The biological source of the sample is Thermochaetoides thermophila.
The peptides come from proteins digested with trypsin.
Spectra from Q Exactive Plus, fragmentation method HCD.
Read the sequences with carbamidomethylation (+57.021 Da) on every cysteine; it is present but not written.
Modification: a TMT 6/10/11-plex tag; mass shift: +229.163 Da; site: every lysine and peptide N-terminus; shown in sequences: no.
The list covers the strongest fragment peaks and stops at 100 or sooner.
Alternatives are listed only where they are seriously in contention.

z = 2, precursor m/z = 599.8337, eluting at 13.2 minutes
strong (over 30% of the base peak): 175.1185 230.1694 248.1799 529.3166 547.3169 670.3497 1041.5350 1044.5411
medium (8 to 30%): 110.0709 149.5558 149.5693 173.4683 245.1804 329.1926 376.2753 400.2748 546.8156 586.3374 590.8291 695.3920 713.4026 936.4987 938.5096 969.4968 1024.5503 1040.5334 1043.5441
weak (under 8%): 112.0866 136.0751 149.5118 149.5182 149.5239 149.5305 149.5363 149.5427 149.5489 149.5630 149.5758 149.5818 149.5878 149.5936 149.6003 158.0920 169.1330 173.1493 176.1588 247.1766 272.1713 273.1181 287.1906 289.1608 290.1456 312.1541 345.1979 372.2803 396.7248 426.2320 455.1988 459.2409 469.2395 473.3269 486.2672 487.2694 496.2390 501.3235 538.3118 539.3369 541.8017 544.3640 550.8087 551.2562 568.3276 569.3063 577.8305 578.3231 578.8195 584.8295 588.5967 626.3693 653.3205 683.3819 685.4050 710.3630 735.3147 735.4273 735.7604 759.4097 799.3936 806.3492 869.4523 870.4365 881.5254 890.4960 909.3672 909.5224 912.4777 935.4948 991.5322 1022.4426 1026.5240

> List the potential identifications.
GLEPSPVDR
Estimated probability: 99%

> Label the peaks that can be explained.
y(1) (175.1185); y(2) (290.1456); y(4) (486.2672); y(6) (670.3497); y(7) (799.3936); y(8) (912.4777); b(1) (287.1906); b(2) (400.2748); b(3) (529.3166); b(4) (626.3693); b(5) (713.4026); b(7) (909.5224); b(8) (1024.5503); y(1)-NH3 (158.0920); y(2)-NH3 (273.1181); y(4)-NH3 (469.2395); y(6)-NH3 (653.3205); b(5)-H2O (695.3920); a(2) (372.2803); a(3) (501.3235); a(5) (685.4050); a(7) (881.5254); precursor-H2O++ (590.8291); int PVD (312.1541); int PSPVD (496.2390); imm. R-NH3 (112.0866); cleaved tag (230.1694)

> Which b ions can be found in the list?
b1, b2, b3, b4, b5, b7 and b8.

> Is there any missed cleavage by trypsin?
The peptide contains none.

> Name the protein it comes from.
glycogenin glucosyltransferase (CTHT_0028360, G0S7J4, Chaetomium thermophilum), residues 608 to 616.

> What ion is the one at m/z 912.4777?
What appears at m/z 912.4777 is y(8), namely the last 8 residues (LEPSPVDR), charge 1+.